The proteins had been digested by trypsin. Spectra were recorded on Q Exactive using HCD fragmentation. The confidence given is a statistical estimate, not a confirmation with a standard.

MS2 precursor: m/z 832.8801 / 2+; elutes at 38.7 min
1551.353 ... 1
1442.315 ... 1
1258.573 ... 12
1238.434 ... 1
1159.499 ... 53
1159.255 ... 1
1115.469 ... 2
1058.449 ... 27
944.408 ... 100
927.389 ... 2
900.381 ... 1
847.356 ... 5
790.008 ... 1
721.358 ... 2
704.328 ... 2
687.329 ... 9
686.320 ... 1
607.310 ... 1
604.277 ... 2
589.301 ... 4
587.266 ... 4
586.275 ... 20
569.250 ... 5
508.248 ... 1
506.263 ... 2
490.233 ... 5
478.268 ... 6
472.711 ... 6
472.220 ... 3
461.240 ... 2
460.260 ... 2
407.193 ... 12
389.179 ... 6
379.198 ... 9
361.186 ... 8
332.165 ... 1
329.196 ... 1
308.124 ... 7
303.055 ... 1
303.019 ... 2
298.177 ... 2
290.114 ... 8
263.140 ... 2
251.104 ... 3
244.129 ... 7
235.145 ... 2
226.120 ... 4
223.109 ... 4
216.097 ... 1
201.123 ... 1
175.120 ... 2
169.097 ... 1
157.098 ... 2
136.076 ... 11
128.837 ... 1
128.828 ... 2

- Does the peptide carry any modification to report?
  The answer is yes: carbamidomethylation on C9 and carbamidomethylation on C12.

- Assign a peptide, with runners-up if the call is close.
  #1 VGSYVTNPC[Carbamidomethyl]TPC[Carbamidomethyl]GPR - 99%

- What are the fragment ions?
  944.408 (y8), 1159.499 (y10), 1058.449 (y9), 586.275 (y5), 407.193 (b4), 1258.573 (y11), 136.076 (immonium Y), 379.198 (a4), 687.329 (y6), 290.114 (GSY-18 internal), 308.124 (GSY internal), 244.129 (b3), 389.179 (b4-18), 478.268 (a5), 472.711 (y8^2), 847.356 (y7), 569.250 (y5-17), 226.120 (b3-18), 589.301 (b6-18), 223.109 (SY-28 internal), 251.104 (SY internal), 235.145 (YV-28 internal), 157.098 (b2), 175.120 (y1), 721.358 (b7), 263.140 (YV internal), 704.328 (b7-17), 927.389 (y8-17), 506.263 (b5), 329.196 (y3), 201.123 (VT internal), 607.310 (b6), 216.097 (TN internal)

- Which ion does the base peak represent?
  The peak at m/z 944.408 is assigned to y8, which represents the last 8 residues (PCTPCGPR), charge 1+.

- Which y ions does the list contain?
  y1, y3, y5, y6, y7, y8, y9, y10 and y11.

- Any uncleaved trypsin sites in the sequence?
  Zero missed sites.